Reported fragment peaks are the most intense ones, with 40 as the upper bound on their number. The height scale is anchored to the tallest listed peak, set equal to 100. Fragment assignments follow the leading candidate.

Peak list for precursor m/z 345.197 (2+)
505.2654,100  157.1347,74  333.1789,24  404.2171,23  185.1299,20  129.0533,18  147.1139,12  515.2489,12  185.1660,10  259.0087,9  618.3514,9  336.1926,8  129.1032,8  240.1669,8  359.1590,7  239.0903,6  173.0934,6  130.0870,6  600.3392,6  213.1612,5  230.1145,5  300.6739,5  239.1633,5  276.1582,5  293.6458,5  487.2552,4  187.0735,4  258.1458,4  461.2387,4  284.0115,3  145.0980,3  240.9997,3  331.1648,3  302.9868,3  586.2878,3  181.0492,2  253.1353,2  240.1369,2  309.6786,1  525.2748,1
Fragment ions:
505.2654: y5
157.1347: a2
333.1789: y3
404.2171: y4
185.1299: b2
147.1139: y1
618.3514: y6
336.1926: prec-H2O++
129.1032: y1-H2O
359.1590: int. TAGE
173.0934: int. TA
130.0870: y1-NH3
600.3392: y6-H2O
230.1145: int. TAG
300.6739: y6-H2O++
276.1582: y2
487.2552: y5-H2O
187.0735: int. GE
258.1458: y2-H2O
145.0980: int. TA-CO
253.1353: y5++
309.6786: y6++
525.2748: b6-H2O
Peptide: ALTAGEK
Certainty: high
Mods: none
Calculated mass: 688.3756 Da
Intensity explained: 77%
Cleavages seen: 6 of 6
Observed mass: 688.379 Da
Residues the ladder does not order: none

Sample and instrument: The biological material was derived from Homo sapiens. The protein sample was treated with trypsin for digestion. Fragmentation was carried out by HCD.